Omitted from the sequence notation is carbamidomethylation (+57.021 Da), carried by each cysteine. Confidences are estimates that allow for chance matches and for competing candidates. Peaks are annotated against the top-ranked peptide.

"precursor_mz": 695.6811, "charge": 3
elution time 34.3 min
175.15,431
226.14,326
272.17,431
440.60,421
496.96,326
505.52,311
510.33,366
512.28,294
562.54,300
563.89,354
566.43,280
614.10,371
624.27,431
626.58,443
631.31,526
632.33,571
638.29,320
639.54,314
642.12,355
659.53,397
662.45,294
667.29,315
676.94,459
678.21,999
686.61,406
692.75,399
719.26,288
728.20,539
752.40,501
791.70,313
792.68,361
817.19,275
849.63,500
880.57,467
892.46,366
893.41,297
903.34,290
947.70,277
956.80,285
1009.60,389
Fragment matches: y1 at 175.15, y2 at 272.17, y8^2 at 505.52, y4 at 510.33, y14^3 at 566.43, y5 at 624.27, b5 at 631.31, b11^2 at 667.29, y11^2 at 692.75, y12-18^2 or y12-17^2 at 719.26, y12^2 at 728.20, y6 at 752.40, y7 at 880.57, y15^2 at 892.46, y16-18^2 or b16-17^2 at 947.70, y16^2 at 956.80, y8 at 1009.60
Suggested sequence: (+42.01)-MQSNKAFNLEKQNHTPR (confident, 99%)
Modified residues: acetylation on the N-terminus | Molecular formula: C88H141N29O28S | Monoisotopic mass: 2084.0222 Da | Precursor error: -0.3 ppm | Protein match: Non-POU domain-containing octamer-binding protein (Nono, Q99K48) | Residues: 1-17 | Species: Mus musculus | Measured neutral mass: 2084.021 Da | Order not fixed by the main ion series: N4-K5, F7-L9, H14-T15

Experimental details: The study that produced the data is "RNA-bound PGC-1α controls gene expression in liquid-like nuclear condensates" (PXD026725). Sample from Mus musculus. Cleavage enzyme: trypsin. The fragment scans are low resolution (about ±0.5 m/z).